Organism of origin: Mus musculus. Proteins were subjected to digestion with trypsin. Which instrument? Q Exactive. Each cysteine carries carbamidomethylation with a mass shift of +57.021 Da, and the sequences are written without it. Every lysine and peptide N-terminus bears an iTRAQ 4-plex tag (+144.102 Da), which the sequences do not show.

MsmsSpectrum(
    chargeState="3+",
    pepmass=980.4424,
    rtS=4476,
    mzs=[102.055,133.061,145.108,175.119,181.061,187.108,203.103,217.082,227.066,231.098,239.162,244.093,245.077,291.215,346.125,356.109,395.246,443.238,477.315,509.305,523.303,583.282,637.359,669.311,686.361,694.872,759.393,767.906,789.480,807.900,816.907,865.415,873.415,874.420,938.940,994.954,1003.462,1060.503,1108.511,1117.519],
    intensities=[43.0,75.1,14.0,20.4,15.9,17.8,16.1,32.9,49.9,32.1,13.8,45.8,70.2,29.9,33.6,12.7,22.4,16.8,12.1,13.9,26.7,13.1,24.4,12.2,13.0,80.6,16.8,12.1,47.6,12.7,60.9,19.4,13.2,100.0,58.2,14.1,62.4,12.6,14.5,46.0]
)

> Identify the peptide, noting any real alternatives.
TRKDQQVEDEDDEELDVTEDEN 99%

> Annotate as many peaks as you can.
102.06 = Imm-E | 133.06 = y1 | 145.11 = whole tag | 203.10 = internal-TE-28 | 231.10 = internal-TE | 244.09 = y2-18 | 245.08 = y2-17 | 346.13 = internal-TED | 395.25 = b4^2 | 523.30 = b6^2 | 637.36 = b8^2 | 686.36 = b9-17^2 | 694.87 = b9^2 | 759.39 = b10^2 | 789.48 = b4 | 807.90 = b11-18^2 | 816.91 = b11^2 | 865.42 = b12-18^2 | 874.42 = b12^2 | 938.94 = b13^2 | 994.95 = b14-17^2 | 1003.46 = b14^2 | 1108.51 = b16-18^2 | 1117.52 = b16^2

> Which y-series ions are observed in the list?
y1.